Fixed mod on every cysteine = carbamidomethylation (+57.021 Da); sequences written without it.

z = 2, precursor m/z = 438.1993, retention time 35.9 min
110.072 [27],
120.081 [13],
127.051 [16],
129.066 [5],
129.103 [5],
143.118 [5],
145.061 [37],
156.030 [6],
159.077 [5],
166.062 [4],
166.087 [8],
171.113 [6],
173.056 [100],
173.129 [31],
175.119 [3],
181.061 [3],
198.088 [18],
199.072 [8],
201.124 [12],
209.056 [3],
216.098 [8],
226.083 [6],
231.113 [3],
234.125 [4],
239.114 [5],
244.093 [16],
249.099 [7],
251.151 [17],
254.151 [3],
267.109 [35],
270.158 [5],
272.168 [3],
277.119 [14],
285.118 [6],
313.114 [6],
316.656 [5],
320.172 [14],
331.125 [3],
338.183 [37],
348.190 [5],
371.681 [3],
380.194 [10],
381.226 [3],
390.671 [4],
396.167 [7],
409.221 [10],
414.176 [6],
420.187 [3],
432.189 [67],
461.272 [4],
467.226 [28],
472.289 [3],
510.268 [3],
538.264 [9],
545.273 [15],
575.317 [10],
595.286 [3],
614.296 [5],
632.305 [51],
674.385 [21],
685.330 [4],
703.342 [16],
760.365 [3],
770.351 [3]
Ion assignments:
110.072 imm. H
120.081 imm. F
129.066 int GA
145.061 a2
156.030 b2-NH3
159.077 int AS
166.087 y1
173.056 b2
173.129 int SI-CO
201.124 int SI
216.098 a3
226.083 b3-H2O
239.114 int HE-CO
244.093 b3
249.099 int HE-H2O
251.151 int IH
267.109 int HE
277.119 y2-H2O
313.114 b4-H2O
316.656 y5++
320.172 int SIH-H2O
331.125 b4
338.183 int SIH
371.681 y7-H2O++
380.194 int IHE
409.221 int ASIH
414.176 y3-H2O
432.189 y3
467.226 int SIHE
545.273 y4
614.296 y5-H2O
632.305 y5
685.330 y6-H2O
703.342 y6
760.365 y7
Likeliest peptide: N[Deamidated]GASIHEF
How sure: secure, 99%
Next best: -
Modified residues: deamidation on N1
Molecular formula: C38H54N10O14
Calculated mass: 874.3821 Da
Precursor error: +2.2 ppm
Explained intensity: 79%
Protein match: Cerebral cavernous malformations 2 protein (CCM2, Q9BSQ5)
Position in protein: 327-334
Order taken from the database: H6-E7

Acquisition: Taxon: Homo sapiens. Frag. method: HCD.